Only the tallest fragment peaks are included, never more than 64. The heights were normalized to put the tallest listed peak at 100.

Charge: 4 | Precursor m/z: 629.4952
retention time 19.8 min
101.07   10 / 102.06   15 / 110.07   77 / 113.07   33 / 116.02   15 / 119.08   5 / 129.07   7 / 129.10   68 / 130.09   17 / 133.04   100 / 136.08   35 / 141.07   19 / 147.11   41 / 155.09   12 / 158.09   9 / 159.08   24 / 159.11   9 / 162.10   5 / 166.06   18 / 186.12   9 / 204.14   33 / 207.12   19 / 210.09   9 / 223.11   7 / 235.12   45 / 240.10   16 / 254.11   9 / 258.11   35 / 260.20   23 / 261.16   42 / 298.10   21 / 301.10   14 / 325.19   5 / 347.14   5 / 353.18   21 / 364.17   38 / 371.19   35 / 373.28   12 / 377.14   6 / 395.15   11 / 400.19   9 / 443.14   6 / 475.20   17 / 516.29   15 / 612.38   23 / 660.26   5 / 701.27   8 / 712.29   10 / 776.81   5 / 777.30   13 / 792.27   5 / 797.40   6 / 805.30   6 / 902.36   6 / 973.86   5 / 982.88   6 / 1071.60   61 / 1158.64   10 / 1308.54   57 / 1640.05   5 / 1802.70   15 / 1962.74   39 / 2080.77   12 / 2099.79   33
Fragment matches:
* 147.11 = y1
* 204.14 = y2
* 364.17 = y3
* 1308.54 = y11
* 712.29 = y12(2+)
* 475.20 = y12(3+)
* 776.81 = y13(2+)
* 1802.70 = y15
* 1962.74 = y16
* 2099.79 = y17
* 159.08 = b2
* 129.10 = y1-H2O
* 130.09 = y1-NH3
* 186.12 = y2-H2O
* 347.14 = y3-NH3
* 141.07 = b2-H2O
* 301.10 = b3-H2O
* 395.15 = int C[+57.0215]PH
* 400.19 = int DARG
* 101.07 = imm Q
* 102.06 = imm E
* 110.07 = imm H
* 133.04 = imm C(cam)
* 136.08 = imm Y
Candidate: GTC[+57.0215]PHC[+57.0215]SYEDARGDQC[+57.0215]EQC[+57.0215]GK
Match probability: 99%
PTMs: carbamidomethylation on C3, carbamidomethylation on C6, carbamidomethylation on C16 and carbamidomethylation on C19
Chemical formula: C96H147N33O39S4
Theoretical neutral mass: 2513.9417 Da
Matched intensity: 53%
Measured neutral mass: 2513.952 Da

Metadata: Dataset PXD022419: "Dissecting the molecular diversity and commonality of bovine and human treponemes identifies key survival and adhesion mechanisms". Experimental condition: material: cell pellet. Protease used: trypsin. Spectra from Q Exactive.